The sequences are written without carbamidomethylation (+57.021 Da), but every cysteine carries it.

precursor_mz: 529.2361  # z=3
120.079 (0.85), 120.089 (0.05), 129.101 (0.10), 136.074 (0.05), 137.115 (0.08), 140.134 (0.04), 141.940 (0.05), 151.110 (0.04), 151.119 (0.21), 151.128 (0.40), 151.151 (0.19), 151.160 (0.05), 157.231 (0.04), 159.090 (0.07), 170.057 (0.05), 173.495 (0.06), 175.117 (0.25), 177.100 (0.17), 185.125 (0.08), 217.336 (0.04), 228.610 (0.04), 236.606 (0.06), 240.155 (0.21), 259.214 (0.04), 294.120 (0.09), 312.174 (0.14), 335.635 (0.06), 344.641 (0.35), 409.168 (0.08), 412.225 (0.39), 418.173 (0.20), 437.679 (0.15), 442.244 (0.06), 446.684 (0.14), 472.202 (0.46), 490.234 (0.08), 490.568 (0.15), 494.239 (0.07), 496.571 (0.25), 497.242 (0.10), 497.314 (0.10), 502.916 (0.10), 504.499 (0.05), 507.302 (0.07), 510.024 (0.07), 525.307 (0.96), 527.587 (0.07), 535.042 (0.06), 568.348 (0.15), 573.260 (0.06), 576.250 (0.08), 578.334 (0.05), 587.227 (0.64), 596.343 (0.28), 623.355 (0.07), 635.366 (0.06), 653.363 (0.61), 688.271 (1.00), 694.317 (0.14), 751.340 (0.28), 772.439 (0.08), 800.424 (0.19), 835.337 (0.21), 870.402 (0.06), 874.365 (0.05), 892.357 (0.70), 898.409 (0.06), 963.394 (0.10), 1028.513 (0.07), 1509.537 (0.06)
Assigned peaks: b2-NH3++ 120.079, y1 175.117, LA internal 185.125, y3++ 236.606, y4++ 294.120, y2 312.174, y5-H2O++ 335.635, y5++ 344.641, y6-H2O++ 409.168, b4-H3PO4 412.225, y6++ 418.173, y7-H2O++ 437.679, y7++ 446.684, y3 472.202, parent-H3PO4+++ 496.571, b5-H3PO4 525.307, y10-H3PO4++ 573.260, y4 587.227, b6-H3PO4 596.343, b7-H3PO4 653.363, y5 688.271, b6 694.317, b7 751.340, b8-H3PO4 800.424, y6 835.337, a8 870.402, y7 892.357, b8 898.409, y8 963.394
Plausible peptides: {"RVSS(+79.97)LAGFTDCHR": "likely", "RVS(+79.97)SLAGFTDCHR": "long shot"}
The doubt is over which residue is modified.
Protein match: Transient receptor potential cation channel subfamily M member 7 (TRPM7, Q96QT4)

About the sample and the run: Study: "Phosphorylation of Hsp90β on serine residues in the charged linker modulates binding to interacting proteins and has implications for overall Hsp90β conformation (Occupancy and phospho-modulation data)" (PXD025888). Sample organism: Homo sapiens. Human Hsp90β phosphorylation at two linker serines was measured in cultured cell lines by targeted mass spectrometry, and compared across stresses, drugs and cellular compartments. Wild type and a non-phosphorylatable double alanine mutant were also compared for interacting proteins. Instrument for these spectra: Orbitrap Fusion.